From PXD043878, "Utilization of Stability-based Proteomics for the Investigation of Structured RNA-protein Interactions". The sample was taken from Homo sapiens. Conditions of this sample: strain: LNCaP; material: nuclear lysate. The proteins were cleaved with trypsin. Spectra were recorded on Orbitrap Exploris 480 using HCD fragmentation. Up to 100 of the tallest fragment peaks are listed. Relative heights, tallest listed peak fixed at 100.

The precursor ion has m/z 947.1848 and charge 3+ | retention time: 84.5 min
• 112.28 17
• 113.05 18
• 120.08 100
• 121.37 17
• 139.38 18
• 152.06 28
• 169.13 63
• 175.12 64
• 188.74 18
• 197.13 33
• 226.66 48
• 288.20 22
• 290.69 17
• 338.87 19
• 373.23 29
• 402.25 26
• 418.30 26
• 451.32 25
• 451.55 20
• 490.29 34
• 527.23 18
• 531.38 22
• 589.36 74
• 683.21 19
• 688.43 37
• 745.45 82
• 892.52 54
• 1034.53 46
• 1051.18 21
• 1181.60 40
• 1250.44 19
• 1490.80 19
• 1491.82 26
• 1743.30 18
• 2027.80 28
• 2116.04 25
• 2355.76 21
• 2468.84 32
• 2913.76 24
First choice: [TMTpro]-GQVVGFISQEPVLFGTTIMENIR (99%)
Calculated mass: 2838.5274 Da | Error: +1.8 ppm | Matched intensity: 57% | Backbone bonds with an ion: 11 of 22 | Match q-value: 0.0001 | Measured neutral mass: 2838.533 Da
Peak annotations: 120.08 imm(F), 169.13 internal-PV-CO, 175.12 y1, 197.13 internal-PV, 288.20 y2, 402.25 y3, 490.29 b2, 589.36 b3, 688.43 b4, 745.45 b5, 892.52 b6, 1034.53 y9, 1181.60 y10, 1490.80 y13, 1491.82 y13 13C